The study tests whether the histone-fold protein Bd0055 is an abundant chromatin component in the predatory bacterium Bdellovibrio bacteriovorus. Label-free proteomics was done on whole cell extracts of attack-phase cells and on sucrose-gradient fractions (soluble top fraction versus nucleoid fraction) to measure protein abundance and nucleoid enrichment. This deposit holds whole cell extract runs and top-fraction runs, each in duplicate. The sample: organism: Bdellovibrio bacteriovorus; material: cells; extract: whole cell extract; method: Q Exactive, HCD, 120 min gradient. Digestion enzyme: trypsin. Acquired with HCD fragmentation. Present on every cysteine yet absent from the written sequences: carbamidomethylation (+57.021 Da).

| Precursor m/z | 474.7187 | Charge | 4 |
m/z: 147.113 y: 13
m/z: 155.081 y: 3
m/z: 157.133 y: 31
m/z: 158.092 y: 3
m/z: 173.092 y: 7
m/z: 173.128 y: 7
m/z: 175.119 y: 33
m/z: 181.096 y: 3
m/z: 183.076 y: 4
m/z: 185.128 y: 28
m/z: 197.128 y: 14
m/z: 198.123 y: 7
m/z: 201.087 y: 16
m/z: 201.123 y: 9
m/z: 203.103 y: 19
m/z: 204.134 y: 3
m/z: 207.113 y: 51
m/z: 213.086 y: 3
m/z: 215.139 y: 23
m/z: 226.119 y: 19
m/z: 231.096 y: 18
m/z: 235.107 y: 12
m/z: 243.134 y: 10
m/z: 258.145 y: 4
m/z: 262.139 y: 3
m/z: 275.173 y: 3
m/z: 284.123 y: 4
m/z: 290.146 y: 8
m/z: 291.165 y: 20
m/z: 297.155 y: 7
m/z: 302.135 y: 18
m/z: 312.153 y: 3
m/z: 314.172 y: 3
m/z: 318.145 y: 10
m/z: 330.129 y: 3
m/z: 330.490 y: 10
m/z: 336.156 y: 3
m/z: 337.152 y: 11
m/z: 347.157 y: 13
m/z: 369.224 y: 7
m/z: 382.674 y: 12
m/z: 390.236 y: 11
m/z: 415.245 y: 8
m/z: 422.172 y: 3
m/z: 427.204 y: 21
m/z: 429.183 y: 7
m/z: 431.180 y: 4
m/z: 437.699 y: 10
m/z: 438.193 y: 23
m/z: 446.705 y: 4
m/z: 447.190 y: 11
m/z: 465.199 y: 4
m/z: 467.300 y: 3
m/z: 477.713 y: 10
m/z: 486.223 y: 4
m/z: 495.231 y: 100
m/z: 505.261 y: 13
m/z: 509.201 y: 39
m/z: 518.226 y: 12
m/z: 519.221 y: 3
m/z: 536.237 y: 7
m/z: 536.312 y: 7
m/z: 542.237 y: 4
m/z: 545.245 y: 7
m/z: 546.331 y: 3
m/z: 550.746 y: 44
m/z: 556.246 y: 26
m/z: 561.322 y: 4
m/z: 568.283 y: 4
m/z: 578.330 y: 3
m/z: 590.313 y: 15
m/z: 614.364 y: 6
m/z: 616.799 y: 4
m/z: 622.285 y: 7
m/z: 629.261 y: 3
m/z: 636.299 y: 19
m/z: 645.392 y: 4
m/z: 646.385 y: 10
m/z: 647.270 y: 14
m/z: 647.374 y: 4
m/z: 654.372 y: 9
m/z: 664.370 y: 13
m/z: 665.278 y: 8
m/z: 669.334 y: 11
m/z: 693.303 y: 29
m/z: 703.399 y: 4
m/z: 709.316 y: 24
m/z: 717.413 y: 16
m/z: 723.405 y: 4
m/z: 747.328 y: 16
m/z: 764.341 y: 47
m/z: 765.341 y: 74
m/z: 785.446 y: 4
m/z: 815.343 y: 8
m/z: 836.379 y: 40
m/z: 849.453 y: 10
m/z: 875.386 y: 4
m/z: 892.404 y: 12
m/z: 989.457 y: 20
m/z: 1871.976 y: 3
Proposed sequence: SFTEAEIEPQAHEHDR
Probability correct: 99%
Chemical formula: C80H118N24O30
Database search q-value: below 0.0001
Source protein: Isovaleryl-CoA dehydrogenase (Bd1201, Q6MNP2)
Taxon: Bdellovibrio bacteriovorus
Observed mass: 1894.846 Da
What each peak is: y8 2+ (495.23), a2 (207.11), y6 (764.34), y9-H2O 2+ (550.75), y1 (175.12), y5 (693.30), y4 (556.25), internal EI-CO (215.14), y7-NH3 2+ (438.19), y3 (427.20), y8 (989.46), internal PQ (226.12), internal TE-CO (203.10), internal TE (231.10), internal TEA (302.14), internal EA (201.09), b6-H2O (647.27), y5 2+ (347.16), y6 2+ (382.67), y7 (892.40), b2 (235.11), b5-H2O (518.23), b4-H2O (447.19), y8 3+ (330.49), internal EI (243.13), b3-H2O (318.15), y7-H2O 2+ (437.70), y2 (290.15), b6 (665.28), internal PQ-CO (198.12), b5 (536.24), internal EA-CO (173.09), internal PQA (297.16), internal EA-H2O (183.08), internal TEAE (431.18), b4 (465.20), y8-H2O 2+ (486.22), internal TEA-H2O (284.12), y7-NH3 (875.39), y7 2+ (446.71), internal AEI (314.17), internal EAE (330.13), b3 (336.16), internal TE-H2O (213.09), y1-NH3 (158.09)